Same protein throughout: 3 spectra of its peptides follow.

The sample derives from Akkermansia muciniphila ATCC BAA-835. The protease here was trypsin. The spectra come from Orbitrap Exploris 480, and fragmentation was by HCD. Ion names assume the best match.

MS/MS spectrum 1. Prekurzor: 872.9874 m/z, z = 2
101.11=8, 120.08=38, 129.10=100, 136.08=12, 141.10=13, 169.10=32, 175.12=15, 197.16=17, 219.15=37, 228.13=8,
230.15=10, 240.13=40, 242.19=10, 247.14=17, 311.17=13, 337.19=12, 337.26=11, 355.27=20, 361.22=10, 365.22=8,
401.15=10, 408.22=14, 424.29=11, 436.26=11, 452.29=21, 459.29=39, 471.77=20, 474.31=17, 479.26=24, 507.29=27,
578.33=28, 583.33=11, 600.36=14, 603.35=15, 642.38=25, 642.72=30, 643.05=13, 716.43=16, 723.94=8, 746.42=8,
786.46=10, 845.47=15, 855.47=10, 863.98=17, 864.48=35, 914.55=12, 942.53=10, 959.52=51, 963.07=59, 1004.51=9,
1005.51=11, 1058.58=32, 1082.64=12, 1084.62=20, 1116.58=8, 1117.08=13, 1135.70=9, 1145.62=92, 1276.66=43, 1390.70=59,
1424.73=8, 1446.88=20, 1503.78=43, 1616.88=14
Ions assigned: a1 101.11, y1 175.12, internal LN 228.13, b2 242.19, b3-H2O 337.26, b3 355.27, y3 361.22, b4-NH3 452.29, y4 474.31, b5-NH3 583.33, b5 600.36, y5 603.35, y6 716.43, b7 786.46, y7 845.47, p-H2O^2 863.98, p-NH3^2 864.48, y8 959.52, y9 1058.58, y10 1145.62, y11 1276.66, y12 1390.70, y13 1503.78, y14 1616.88
Top hit: KLLNMSVNEIELSVR
Match probability: 0.99
Apparently also in the isolation window: APAAPAVPPVAAAPAAPAAPPAAAAPTIPLRPAGLGGGIK (4+, m/z 872.50): b2 169.10, b3 240.13, b4 311.17, b5 408.22, b6 479.26, b7 578.33, b13 1084.62, y12 1135.70, y15 1446.88

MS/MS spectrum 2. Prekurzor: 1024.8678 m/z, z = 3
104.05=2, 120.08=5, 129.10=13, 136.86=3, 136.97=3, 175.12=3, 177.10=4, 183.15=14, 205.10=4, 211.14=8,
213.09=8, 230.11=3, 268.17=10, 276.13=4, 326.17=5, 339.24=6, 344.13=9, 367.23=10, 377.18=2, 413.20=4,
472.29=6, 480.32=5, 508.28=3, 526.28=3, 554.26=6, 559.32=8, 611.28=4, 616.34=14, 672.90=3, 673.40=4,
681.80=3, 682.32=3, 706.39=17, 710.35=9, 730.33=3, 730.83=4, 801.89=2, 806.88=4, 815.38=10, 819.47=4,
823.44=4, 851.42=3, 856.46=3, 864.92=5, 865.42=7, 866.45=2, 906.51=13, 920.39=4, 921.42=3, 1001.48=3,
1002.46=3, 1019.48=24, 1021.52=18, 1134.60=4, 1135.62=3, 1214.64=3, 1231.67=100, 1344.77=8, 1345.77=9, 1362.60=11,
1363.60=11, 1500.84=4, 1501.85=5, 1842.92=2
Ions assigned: imm(M) 104.05, imm(F) 120.08, y1 175.12, a2 177.10, internal PI-CO 183.15, b2 205.10, internal PI 211.14, internal PD 213.09, internal ATG 230.11, internal PIG 268.17, b3 276.13, internal PID 326.17, internal PDM 344.13, internal PIGV 367.23, b4 377.18, internal PIDS 413.20, y4 472.29, internal PIGVI 480.32, internal PDMPI 554.26, y5 559.32, y11^2 616.34, b13^2 681.80, y6 706.39, b14^2 730.33, b14^2 isotope 730.83, b16-NH3^2 806.88, b16^2 815.38, y7 819.47, b17^2 864.92, b17^2 isotope 865.42, y8 906.51, b10-H2O 1001.48, b10-NH3 1002.46, b10 1019.48, y9 1021.52, y11-NH3 1214.64, y11 1231.67, y12 1344.77, y12 isotope 1345.77, b13 1362.60, b13 isotope 1363.60, y14 1500.84, y14 isotope 1501.85
Top hit: GFATGDENKVPDMPIGVIPIDSIFSPVTR
Match probability: 0.99

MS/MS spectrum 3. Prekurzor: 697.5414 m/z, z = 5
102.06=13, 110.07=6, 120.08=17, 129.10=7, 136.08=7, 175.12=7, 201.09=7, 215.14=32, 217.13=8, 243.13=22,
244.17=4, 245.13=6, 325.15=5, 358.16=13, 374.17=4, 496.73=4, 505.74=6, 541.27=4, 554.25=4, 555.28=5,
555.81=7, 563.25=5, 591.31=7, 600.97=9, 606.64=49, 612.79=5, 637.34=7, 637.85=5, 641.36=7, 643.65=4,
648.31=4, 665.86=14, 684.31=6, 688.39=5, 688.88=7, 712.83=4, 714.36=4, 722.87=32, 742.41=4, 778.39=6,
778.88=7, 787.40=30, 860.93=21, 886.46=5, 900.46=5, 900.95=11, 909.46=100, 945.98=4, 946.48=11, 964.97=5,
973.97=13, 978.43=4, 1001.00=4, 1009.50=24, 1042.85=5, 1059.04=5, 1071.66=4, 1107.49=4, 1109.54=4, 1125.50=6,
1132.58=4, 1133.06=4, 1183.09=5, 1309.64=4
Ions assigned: imm(E) 102.06, imm(H) 110.07, imm(F) 120.08, imm(Y) 136.08, y1 175.12, internal AE 201.09, a2 215.14, internal PF-CO 217.13, b2 243.13, internal PF 245.13, b3 358.16, internal EPF 374.17, y10^2 555.81, y16^3 606.64, y11^2 637.34, y12^2 665.86, b12^2 684.31, y13-NH3^2 714.36, y13^2 722.87, y14-H2O^2 778.39, y14-NH3^2 778.88, y14^2 787.40, y15^2 860.93, y16-H2O^2 900.46, y16-NH3^2 900.95, y16^2 909.46, y17-H2O^2 964.97, y17^2 973.97, y18^2 1009.50, y28^3 1042.85, y19^2 1059.04, y21^2 1183.09
Top hit: IEDPNDANHLTFVAEPFENGYGHTLGNSLRR
Match probability: 0.99

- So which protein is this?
  DNA-directed RNA polymerase subunit alpha (rpoA, B2UL53).

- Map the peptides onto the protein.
  IEDPNDANHLTFVAEPFENGYGHTLGNSLRR (29-59), GFATGDENKVPDMPIGVIPIDSIFSPVTR (164-192), KLLNMSVNEIELSVR (268-282).

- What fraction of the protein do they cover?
  Coverage by residue: 75 of 374 (20%).